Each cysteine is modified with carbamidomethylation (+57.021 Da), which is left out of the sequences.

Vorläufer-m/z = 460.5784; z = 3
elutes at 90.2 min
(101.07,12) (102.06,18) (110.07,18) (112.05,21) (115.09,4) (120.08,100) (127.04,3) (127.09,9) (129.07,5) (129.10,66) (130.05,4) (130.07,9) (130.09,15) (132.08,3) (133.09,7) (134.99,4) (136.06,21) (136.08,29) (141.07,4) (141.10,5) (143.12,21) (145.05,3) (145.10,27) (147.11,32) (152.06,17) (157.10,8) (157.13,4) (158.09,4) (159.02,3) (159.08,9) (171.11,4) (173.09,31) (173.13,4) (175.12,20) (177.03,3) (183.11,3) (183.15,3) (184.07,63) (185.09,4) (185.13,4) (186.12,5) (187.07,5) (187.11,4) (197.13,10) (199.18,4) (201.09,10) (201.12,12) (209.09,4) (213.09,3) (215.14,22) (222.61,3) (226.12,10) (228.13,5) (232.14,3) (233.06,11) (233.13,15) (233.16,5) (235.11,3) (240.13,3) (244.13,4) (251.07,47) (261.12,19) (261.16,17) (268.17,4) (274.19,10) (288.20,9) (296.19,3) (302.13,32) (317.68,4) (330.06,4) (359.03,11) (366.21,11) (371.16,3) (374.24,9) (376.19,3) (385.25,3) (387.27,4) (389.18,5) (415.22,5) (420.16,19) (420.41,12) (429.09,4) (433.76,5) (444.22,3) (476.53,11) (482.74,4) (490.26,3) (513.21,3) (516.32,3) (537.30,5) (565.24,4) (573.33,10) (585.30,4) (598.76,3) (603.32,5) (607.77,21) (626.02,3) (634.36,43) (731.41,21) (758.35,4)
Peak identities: {"102.06": "imm(E)", "120.08": "imm(F)", "129.10": "y1-H2O", "130.09": "y1-NH3", "136.08": "imm(Y)", "145.10": "a2", "147.11": "y1", "173.09": "b2", "244.13": "y2-NH3", "261.16": "y2", "302.13": "b3", "317.68": "y5²⁺", "366.21": "y6²⁺", "374.24": "y3", "415.22": "b4", "537.30": "y4", "634.36": "y5", "731.41": "y6"}
Rank 1: TAEIFSPPYLNK
Conf.: 99%
Formula: C65H98N14O19 | Calculated monoisotopic mass: 1378.7133 Da | Explained intensity: 41% | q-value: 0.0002 | Protein match: Galactose oxidase (D9Q98_000206, A0A9D4TYF1) | Residues: 466-477 | Precursor neutral mass: 1378.713 Da | Order taken from the database: T1-A2, F5-S6

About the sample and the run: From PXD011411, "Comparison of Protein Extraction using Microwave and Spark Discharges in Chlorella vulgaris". Sample origin: Chlorella vulgaris. The sample: material: whole cells; treatment: spark discharge; extract: pellet; time: directly processed. Protein digestion was performed with trypsin. How were the spectra acquired? On Q Exactive, using HCD.